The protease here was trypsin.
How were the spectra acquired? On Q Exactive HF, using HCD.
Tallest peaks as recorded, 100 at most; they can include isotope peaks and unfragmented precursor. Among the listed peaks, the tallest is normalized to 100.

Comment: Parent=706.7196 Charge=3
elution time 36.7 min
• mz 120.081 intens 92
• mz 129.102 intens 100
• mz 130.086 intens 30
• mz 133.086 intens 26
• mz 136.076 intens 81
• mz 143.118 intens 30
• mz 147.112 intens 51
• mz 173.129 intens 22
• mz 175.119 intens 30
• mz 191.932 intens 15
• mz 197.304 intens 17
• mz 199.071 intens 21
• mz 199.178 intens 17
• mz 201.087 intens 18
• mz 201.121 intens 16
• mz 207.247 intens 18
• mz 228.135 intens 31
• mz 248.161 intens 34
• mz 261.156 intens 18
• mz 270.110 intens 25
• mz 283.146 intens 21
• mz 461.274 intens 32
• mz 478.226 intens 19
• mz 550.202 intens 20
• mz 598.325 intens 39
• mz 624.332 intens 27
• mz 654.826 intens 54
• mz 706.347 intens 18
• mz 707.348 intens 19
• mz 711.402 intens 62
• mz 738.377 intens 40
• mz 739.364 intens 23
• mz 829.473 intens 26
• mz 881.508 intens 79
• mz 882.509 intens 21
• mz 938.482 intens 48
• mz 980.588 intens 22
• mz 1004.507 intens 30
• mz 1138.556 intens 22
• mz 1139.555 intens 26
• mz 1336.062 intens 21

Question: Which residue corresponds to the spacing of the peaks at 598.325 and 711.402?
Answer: Subtraction gives 113.077, which matches the residue mass of leucine or isoleucine (L/I) (113.084).

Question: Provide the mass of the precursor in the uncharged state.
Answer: 2117.137 Da [(m/z − 1.00728) × 3].

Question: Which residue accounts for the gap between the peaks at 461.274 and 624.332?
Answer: The residue matching the gap of 163.058 is tyrosine (Y), residue mass 163.063.

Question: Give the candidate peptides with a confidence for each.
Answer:
* KDGSPILLGVAESLNYNVTK (prob. 0.99)

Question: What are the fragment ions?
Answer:
129.102 → y1-H2O
130.086 → y1-NH3
136.076 → immonium Y
147.112 → y1
173.129 → int(SL-CO)
201.087 → int(AE)
201.121 → int(SL)
228.135 → int(LN)
248.161 → y2
283.146 → b3-H2O
461.274 → y4
478.226 → int(SLNY)
598.325 → b6
624.332 → y5
711.402 → b7
738.377 → y6
881.508 → b9
882.509 → b9 13C
938.482 → y8
980.588 → b10
1138.556 → y10
1139.555 → y10 13C

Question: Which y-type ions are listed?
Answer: y1, y2, y4, y5, y6, y8 and y10.